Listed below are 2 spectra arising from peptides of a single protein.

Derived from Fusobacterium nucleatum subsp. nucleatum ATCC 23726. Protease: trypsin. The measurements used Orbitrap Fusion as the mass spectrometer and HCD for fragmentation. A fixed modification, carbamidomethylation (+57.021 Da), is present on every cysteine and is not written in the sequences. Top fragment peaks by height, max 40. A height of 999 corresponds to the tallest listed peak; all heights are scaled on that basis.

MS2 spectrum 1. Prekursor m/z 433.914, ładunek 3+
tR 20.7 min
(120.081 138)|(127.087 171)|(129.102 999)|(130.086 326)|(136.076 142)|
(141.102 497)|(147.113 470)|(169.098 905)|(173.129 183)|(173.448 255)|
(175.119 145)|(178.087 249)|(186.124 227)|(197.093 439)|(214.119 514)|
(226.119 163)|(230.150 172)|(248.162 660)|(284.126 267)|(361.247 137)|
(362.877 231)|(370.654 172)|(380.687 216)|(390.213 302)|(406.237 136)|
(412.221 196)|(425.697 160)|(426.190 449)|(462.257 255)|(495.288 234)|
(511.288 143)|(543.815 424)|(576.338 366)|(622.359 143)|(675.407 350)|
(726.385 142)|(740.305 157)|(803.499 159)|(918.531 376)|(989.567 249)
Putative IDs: {"VNPADKVNTLTK": "firm"}
Assigned peaks:
* 129.102 = y1-H2O
* 169.098 = PA internal
* 248.162 = y2
* 214.119 = b2
* 141.102 = PA-CO internal
* 147.113 = y1
* 197.093 = b2-NH3
* 543.815 = y10(2+)
* 918.531 = y8
* 576.338 = y5
* 675.407 = y6
* 130.086 = y1-NH3
* 284.126 = PAD internal
* 989.567 = y9
* 495.288 = y9(2+)
* 362.877 = y10(3+)
* 186.124 = a2
* 412.221 = PADK internal
* 230.150 = y2-H2O
* 803.499 = y7
* 511.288 = PADKV internal
* 361.247 = y3

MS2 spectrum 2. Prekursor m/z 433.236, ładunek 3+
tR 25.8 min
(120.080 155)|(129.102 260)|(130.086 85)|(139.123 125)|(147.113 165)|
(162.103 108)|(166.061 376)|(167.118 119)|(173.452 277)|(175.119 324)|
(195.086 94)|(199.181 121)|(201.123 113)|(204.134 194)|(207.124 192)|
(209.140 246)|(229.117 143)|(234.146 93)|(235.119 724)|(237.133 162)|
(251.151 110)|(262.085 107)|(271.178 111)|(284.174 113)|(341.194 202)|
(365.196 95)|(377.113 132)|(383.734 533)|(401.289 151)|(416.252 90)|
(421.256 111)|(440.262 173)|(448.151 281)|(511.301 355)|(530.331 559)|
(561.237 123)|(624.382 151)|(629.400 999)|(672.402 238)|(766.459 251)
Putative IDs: {"NM[Oxidation]DAIIIAVGHK": "firm"}
Assigned peaks:
* 511.301 = y5
* 448.151 = b4
* 129.102 = y1-H2O
* 341.194 = y3
* 440.262 = y4
* 147.113 = y1
* 624.382 = y6
* 377.113 = b3
* 561.237 = b5
* 284.174 = y2
* 262.085 = b2
* 365.196 = AVGH internal
* 130.086 = y1-NH3

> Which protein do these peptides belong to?
Nucleotide sugar dehydrogenase (wbtE, D5RFH2).

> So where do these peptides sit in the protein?
VNPADKVNTLTK (155-166), NMDAIIIAVGHK (377-388).

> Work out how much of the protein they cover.
Coverage = 24/432 residues = 6%.